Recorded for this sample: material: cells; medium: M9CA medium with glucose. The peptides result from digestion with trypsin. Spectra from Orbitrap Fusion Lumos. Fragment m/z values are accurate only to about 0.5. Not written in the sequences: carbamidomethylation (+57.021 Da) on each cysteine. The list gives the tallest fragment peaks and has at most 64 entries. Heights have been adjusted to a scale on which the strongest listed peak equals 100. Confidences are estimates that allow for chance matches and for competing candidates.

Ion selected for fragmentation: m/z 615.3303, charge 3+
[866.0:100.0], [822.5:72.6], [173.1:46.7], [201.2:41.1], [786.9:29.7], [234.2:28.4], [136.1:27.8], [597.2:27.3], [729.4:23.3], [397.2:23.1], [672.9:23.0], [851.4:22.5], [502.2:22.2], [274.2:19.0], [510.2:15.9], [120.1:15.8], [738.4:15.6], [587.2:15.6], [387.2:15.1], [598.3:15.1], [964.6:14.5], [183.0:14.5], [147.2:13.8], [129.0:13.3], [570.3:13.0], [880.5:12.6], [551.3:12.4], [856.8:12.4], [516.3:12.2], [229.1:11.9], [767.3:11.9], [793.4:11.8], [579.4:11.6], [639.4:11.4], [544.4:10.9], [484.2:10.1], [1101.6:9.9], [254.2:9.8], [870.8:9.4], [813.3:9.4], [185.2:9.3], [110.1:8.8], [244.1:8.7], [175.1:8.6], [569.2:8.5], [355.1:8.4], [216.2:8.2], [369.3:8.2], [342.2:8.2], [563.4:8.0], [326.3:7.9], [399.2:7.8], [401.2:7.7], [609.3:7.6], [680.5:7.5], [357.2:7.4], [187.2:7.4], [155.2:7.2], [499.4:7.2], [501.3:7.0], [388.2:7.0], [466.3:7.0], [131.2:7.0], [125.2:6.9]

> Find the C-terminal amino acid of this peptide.
It is lysine (K).

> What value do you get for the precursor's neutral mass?
With 1.00728 as the proton mass, (m/z − 1.00728) × 3 = 1842.969 Da.

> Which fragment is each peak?
imm(H) 110.1
y(1)-18 129.0
imm(Y) 136.1
y(1) 147.2
a(2) 173.1
b(2) 201.2
y(2)-18 216.2
y(2) 234.2
a(3) 244.1
b(3)-18 254.2
b(4) 387.2
y(3) 397.2
y(4) 510.2
y(9)^2 551.3
b(6)-17 597.2
y(5) 639.4
y(11)^2 672.9
y(12)^2 729.4
y(6) 738.4
y(13)^2 786.9
y(14)^2 822.5
y(7) 851.4
y(15)^2 866.0
b(8) 880.5
y(8) 964.6
y(9) 1101.6

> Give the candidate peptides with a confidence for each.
{"LSADINEHLIVELYSK": 0.99}

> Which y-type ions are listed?
y1, y2, y3, y4, y5, y6, y7, y8, y9, y11, y12, y13, y14 and y15.

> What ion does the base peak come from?
The identity of the m/z 866.0 peak is y(15)^2: the last 15 residues (SADINEHLIVELYSK), charge 2+.

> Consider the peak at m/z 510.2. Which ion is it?
For m/z 510.2, the assignment is y(4): the last 4 residues (LYSK), charge 1+.

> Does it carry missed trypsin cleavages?
Count: 0.